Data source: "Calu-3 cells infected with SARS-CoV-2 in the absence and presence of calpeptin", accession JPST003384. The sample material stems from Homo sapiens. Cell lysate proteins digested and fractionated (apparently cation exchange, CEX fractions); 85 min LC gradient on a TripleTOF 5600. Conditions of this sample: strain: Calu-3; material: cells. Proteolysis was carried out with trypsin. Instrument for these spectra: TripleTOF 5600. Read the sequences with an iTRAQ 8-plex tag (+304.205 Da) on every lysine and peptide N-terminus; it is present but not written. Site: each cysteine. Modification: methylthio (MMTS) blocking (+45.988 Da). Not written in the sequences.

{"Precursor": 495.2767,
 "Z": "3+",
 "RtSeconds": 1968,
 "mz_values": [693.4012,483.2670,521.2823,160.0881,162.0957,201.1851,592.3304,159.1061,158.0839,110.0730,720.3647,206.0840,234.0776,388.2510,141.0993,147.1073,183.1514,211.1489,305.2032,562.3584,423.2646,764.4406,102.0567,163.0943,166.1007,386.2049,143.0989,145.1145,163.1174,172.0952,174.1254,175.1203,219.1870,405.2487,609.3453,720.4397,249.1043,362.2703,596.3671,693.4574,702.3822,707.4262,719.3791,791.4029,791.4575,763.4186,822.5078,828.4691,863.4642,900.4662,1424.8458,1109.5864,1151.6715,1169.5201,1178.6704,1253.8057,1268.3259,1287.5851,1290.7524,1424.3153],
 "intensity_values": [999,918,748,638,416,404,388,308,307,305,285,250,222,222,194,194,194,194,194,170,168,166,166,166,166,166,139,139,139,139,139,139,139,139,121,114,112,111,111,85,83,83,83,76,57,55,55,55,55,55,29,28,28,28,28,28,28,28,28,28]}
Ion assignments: y1 (175.1203) | y5 (483.2670) | b2 (521.2823) | b3 (592.3304) | y7 (693.4012) | b4-18 (702.3822) | y8 (764.4406)
Sequence: TDAQAPLPGGPR
Match probability: 99%
Other candidates: -
Precursor mass error: -1.0 ppm; Explained intensity: 31%; Bond coverage: 6 of 11; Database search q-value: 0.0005; Source protein: Solute carrier family 67 member A1 (SLC67A1, Q96BI1); Residues: 211-222; Taxon: Homo sapiens; Measured neutral mass: 1482.808 Da; Order not fixed by the main ion series: T1-D2, P6-L7, P8-P11